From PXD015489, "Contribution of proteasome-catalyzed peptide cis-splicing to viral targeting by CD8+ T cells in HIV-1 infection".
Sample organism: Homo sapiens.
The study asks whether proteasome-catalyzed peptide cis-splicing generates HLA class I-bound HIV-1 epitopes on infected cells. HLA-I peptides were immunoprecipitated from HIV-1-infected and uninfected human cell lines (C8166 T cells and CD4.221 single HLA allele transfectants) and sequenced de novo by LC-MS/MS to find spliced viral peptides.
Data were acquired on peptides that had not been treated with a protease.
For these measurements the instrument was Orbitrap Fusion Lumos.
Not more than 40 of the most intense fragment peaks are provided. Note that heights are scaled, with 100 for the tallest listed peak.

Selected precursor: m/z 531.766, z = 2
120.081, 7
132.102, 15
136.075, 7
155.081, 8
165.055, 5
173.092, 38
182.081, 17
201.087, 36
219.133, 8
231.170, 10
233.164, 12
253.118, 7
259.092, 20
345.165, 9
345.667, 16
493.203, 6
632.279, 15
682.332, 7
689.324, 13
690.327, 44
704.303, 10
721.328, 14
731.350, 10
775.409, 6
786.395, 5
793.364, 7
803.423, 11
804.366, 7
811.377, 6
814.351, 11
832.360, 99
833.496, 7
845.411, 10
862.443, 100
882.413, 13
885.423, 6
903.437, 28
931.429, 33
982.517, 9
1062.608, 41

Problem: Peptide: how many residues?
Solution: 9 residues in total.

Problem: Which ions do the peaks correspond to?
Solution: 132.102 [y1], 173.092 [a2], 201.087 [b2], 231.170 [y2], 704.303 [b6], 775.409 [y6], 804.366 [a7], 814.351 [b7-H2O], 832.360 [b7], 845.411 [y7-NH3], 862.443 [y7], 903.437 [a8], 931.429 [b8]

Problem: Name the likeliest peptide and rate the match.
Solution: AESERMQVL [99%]